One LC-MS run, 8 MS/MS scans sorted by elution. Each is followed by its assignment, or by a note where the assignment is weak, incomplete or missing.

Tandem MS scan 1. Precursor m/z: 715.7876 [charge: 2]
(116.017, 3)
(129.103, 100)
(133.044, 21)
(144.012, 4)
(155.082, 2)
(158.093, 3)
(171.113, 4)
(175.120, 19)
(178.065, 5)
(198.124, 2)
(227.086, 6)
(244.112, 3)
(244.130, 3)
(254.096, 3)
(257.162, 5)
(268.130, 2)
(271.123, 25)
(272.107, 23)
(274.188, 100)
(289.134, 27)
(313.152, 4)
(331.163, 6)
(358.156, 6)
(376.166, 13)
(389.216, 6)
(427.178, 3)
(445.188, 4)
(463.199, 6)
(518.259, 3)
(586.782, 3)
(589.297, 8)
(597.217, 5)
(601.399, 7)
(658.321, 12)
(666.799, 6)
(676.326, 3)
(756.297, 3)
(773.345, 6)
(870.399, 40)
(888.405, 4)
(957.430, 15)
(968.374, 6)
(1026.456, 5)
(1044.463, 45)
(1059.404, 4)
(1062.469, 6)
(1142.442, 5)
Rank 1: C[+57.0215]KSSPDS[+79.9663]AEDVR, probability 99%
Calculated monoisotopic mass: 1429.5545 Da
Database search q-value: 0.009
Protein: Alpha-2-HS-glycoprotein (AHSG, A0A5F5Q0V8)
Position in protein: 131-142
Species: Equus caballus
Stretches of unproven order: C1-K2, P5-D6
Assigned peaks: 274.188: y2, 1044.463: y10-H3PO4, 870.399: y8-H3PO4, 289.134: b2, 271.123: b2-H2O, 272.107: b2-NH3, 133.044: a1, 175.120: y1, 957.430: y9-H3PO4, 376.166: b3, 658.321: y6-H3PO4, 589.297: y5, 463.199: b4, 773.345: y7-H3PO4, 968.374: y8, 389.216: y3, 666.799: precursor-H3PO4²⁺, 358.156: b3-H2O, 1142.442: y10, 257.162: y2-NH3, 1059.404: b10-H3PO4, 445.188: b4-H2O, 586.782: y11-H3PO4²⁺, 518.259: y4, 756.297: y6, 158.093: y1-NH3

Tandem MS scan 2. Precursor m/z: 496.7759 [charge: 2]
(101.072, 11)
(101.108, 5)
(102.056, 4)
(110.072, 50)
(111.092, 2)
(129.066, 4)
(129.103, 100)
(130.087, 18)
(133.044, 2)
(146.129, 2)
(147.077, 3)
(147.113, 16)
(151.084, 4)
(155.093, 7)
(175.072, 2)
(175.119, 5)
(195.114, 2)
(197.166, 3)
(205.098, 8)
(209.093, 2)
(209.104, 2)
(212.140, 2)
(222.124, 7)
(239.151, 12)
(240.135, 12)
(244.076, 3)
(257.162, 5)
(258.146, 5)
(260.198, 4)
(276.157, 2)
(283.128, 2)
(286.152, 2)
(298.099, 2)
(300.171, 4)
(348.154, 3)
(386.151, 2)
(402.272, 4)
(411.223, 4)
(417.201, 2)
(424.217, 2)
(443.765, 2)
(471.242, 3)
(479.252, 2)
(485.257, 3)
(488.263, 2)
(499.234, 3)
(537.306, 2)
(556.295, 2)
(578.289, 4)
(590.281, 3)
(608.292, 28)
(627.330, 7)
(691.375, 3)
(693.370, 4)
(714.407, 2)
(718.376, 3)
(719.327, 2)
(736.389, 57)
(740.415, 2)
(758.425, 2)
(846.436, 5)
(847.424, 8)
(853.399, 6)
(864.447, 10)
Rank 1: KQPVEIEK + a sodium ion in place of a proton (+21.982 Da) (site open), probability 90%
Protein: Haptoglobin (LOC100067869, F6XWM5)
Position in protein: 188-195
Species: Equus caballus
Assigned peaks: 129.103: y1-H2O, 736.389: y6, 130.087: y1-NH3, 147.113: y1, 239.151: b2-H2O, 240.135: b2-NH3, 101.072: immonium Q, 864.447: y7, 847.424: y7-NH3, 846.436: b7, 257.162: b2, 101.108: a1, 411.223: y3, 102.056: immonium E, 590.281: PVEIE[+21.9819] internal, 718.376: y6-H2O, 488.263: precursor-NH3²⁺, 424.217: y7-NH3²⁺

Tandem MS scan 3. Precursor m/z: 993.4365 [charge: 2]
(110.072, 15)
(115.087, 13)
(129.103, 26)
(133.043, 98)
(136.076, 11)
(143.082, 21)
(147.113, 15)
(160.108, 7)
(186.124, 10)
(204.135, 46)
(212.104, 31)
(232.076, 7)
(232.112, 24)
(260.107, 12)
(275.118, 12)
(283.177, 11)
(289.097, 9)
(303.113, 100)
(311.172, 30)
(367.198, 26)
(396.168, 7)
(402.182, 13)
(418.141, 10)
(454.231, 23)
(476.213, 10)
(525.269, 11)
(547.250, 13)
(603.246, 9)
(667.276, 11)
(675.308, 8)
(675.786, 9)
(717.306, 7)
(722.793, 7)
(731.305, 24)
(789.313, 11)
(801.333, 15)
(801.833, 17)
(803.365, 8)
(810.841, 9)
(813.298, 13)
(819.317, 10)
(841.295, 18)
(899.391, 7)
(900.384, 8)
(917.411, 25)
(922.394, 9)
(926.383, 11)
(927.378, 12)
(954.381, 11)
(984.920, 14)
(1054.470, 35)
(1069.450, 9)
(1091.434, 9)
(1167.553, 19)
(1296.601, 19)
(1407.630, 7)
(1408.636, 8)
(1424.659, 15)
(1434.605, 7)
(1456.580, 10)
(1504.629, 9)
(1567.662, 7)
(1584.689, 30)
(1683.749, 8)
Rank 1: no confident match

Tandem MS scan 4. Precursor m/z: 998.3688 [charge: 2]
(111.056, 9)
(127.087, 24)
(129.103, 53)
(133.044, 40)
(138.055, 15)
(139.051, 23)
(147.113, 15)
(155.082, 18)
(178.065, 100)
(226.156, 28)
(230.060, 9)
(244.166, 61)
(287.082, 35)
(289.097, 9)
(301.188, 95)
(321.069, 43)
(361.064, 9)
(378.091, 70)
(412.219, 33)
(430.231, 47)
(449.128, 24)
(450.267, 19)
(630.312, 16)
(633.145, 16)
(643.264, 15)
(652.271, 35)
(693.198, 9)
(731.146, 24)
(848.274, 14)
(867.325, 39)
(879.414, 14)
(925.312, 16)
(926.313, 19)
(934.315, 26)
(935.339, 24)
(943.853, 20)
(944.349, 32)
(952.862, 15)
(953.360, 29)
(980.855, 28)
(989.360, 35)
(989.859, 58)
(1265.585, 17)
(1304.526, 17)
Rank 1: C[+57.0215]C[+57.0215]GAEDKEAC[+57.0215]FAEEGPK with a calcium ion in place of two protons (+37.947 Da); the site is not settled, probability 90%
Protein: Albumin (ALB, A0A3Q2I2E9)
Position in protein: 618-634
Species: Equus caballus
Assigned peaks: 301.188: y3, 378.091: b3, 244.166: y2, 989.859: precursor-NH3²⁺, 129.103: y1-H2O, 430.231: y4, 321.069: b2, 133.044: a1, 989.360: precursor-H2O²⁺, 412.219: y4-H2O, 226.156: y2-H2O, 449.128: b4, 731.146: b6, 127.087: GP-CO internal, 155.082: GP internal, 1265.585: y11, 630.312: y6, 925.312: b16²⁺, 147.113: y1, 848.274: b14²⁺, 289.097: C[+57.0215]GA internal

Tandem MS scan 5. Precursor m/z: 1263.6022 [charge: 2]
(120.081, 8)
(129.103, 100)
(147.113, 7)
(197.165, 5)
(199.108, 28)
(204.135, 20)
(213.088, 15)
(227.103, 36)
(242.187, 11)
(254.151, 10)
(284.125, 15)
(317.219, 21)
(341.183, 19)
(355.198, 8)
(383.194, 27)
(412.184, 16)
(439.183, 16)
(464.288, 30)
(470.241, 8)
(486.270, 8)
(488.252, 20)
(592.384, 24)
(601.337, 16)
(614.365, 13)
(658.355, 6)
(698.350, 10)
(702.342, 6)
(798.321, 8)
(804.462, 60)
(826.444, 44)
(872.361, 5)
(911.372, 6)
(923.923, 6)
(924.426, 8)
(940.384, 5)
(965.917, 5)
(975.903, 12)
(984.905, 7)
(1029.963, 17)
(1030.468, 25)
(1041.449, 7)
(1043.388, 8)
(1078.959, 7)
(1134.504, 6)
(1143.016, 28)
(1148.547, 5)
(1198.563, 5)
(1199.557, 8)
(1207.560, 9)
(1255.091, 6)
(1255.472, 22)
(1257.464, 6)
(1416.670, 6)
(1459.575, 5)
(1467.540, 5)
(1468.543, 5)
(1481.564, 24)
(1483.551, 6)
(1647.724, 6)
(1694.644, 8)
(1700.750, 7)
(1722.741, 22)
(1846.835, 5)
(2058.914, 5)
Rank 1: LKPEPDAQC[+57.0215]AAFQEDPDKFLGK and a sodium ion in place of a proton (+21.982 Da), position not fixed by the fragments, probability 90%
Assigned peaks: 129.103: y1-H2O, 804.462: y7, 464.288: y4, 1143.016: y20²⁺, 1030.468: y18²⁺ isotope, 592.384: y5, 1722.741: b15, 317.219: y3, 488.252: PDKF internal, 204.135: y2, 341.183: PDK internal, 1029.963: y18²⁺, 601.337: PDKFL internal, 439.183: PEPD internal, 412.184: PDAQ internal, 284.125: PDA internal, 242.187: b2, 924.426: y16²⁺ isotope, 120.081: immonium F, 355.198: KPE internal, 147.113: y1, 1134.504: y20-NH3²⁺, 1416.670: y12, 923.923: y16²⁺, 658.355: PDKFLG internal, 1647.724: y14, 1255.091: precursor-NH3²⁺, 2058.914: y18, 1198.563: y10, 1846.835: y16

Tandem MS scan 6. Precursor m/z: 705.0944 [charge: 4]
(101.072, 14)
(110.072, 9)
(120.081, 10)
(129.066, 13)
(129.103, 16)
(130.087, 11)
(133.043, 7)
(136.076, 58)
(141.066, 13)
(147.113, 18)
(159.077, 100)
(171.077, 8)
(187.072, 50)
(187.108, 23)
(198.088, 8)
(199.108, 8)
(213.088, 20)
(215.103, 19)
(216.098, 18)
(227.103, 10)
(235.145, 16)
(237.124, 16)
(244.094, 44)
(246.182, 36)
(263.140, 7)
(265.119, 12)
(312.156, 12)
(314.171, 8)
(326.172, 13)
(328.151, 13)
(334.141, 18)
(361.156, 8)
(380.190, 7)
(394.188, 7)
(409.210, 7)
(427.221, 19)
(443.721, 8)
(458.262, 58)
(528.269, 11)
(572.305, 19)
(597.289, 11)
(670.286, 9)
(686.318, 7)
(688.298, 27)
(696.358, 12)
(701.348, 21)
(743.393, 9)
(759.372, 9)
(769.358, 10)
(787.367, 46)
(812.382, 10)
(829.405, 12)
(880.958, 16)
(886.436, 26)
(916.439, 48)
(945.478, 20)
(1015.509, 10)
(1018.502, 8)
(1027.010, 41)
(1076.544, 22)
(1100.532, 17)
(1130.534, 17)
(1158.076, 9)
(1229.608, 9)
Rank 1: DAGASTYVYEFQH[+57.0215]RPSFSSVMRPK, probability 25% / DAGASTYVYEFQHRPSFSSVM[+57.0215]RPK, probability 15% / anything else, probability 60%
The doubt is over which residue is modified.
Assigned peaks (top candidate): 159.077: a2, 136.076: immonium Y, 187.072: b2, 244.094: b3, 1027.010: y16²⁺, 1076.544: y17²⁺, 945.478: y15²⁺, 216.098: a3, 147.113: y1, 129.103: y1-H2O, 880.958: y14²⁺, 101.072: immonium Q, 130.087: y1-NH3, 120.081: immonium F, 743.393: y12²⁺, 110.072: immonium H, 1158.076: y18²⁺, 1018.502: y16-NH3²⁺

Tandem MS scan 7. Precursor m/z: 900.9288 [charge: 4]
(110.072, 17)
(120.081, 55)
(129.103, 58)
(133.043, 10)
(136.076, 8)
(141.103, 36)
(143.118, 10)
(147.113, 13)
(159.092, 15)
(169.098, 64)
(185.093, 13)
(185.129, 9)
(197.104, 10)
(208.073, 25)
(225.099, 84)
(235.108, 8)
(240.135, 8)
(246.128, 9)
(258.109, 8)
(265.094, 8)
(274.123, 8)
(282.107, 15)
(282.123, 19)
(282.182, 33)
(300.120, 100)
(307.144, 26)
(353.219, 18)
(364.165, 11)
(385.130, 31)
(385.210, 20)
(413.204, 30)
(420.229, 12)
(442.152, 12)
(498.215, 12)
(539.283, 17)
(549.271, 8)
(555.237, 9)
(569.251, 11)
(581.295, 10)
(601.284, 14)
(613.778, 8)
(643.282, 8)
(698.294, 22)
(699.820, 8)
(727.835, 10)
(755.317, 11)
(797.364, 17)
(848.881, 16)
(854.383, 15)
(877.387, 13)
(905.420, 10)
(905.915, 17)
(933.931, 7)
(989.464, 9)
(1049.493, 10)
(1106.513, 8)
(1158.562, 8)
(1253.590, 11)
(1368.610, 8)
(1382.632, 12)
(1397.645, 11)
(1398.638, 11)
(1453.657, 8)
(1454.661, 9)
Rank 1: SHC[+57.0215]IAEVKEDDLPSDLPALAADFAEDK[+114.0317]EIC[+57.0215]K, probability 85% / anything else, probability 15%
Calculated monoisotopic mass: 3599.6647 Da
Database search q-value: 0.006
Protein: Albumin (ALB, P35747)
Position in protein: 310-340
Species: Equus caballus
Stretches of unproven order: S1-H2, K8-L12, P13-D15, P17-A18, L19-A21, D22-F23, A24-K27
Assigned peaks: 300.120: PSD internal, 225.099: b2, 129.103: y1-H2O, 120.081: immonium F, 282.182: LPA internal, 385.130: b3, 413.204: DLPS internal, 307.144: y2, 698.294: b6, 353.219: PALA internal, 539.283: PALAAD internal, 797.364: b7, 905.915: b16²⁺ isotope, 110.072: immonium H, 848.881: b15²⁺, 282.107: PSD-H2O internal, 147.113: y1, 420.229: y3, 498.215: b4, 569.251: b5, 1398.638: b12 isotope, 1397.645: b12, 905.420: b16²⁺, 133.043: immonium C(cam), 197.104: a2, 581.295: PSDLPA internal, 989.464: b18²⁺, 1106.513: y8, 549.271: y4, 258.109: AAD internal, 1368.610: y10

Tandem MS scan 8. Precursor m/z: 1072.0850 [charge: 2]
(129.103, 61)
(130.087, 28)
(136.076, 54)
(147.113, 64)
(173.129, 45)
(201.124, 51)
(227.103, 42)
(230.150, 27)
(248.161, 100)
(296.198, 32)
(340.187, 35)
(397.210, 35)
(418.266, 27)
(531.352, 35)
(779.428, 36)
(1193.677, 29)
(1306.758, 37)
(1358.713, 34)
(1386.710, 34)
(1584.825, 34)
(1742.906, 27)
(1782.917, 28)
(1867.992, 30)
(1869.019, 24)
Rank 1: LSISGTYDLTSILPELGITK and a sodium ion in place of a proton (+21.982 Da), position not fixed by the fragments, probability 90%
Assigned peaks: 248.161: y2, 147.113: y1, 129.103: y1-H2O, 136.076: immonium Y, 201.124: b2, 173.129: a2, 1306.758: y12, 779.428: y7, 531.352: y5, 296.198: b3-H2O, 1193.677: y11, 130.087: y1-NH3, 1782.917: b17, 418.266: y4, 1742.906: y16, 230.150: y2-H2O

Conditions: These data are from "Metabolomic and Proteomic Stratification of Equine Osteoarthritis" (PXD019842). The sample comes from Equus caballus. The sample: material: synovial fluid; extract: native (no depletion). Digest: trypsin. What were the spectra measured on? Q Exactive.